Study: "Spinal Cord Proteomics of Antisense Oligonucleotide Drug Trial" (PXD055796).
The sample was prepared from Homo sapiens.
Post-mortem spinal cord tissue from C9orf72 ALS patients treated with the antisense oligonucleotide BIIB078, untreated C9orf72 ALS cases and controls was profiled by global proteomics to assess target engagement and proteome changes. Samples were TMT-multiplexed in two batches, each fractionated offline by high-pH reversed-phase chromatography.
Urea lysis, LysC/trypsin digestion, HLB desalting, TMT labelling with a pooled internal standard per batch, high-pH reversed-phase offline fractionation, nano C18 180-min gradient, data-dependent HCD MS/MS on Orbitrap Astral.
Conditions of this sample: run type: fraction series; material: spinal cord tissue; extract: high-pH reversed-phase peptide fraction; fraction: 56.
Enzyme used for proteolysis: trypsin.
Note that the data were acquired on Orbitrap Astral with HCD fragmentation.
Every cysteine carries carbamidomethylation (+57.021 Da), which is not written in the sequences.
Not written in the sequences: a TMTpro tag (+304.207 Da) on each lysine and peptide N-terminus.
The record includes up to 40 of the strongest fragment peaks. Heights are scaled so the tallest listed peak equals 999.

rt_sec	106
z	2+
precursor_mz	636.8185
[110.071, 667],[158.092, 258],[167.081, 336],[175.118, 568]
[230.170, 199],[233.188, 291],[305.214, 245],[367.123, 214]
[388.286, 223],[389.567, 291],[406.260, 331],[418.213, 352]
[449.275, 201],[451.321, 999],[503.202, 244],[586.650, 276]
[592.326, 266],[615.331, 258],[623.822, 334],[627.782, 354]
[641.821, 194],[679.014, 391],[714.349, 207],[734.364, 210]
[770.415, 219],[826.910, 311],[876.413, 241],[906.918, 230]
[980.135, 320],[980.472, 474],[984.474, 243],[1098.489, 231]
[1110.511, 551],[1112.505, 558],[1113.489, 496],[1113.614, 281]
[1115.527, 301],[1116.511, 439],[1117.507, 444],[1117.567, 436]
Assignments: 175.118 y1 +R, 984.474 b5, 158.092 y1-NH3, 406.260 a1, 305.214 intact tag
Best hit: EYINCNR, probability 90%
Modifications: only the fixed ones | Chemical formula: C47[13C]7H86N14[15N]2O17S | Calculated mass: 1271.6253 Da | From protein: SWI/SNF-related matrix-associated actin-dependent regulator of chromatin subfamily D member 2 (SMARCD2, Q92925) | Organism: Homo sapiens | Observed mass: 1271.622 Da | Order taken from the database: E1-C5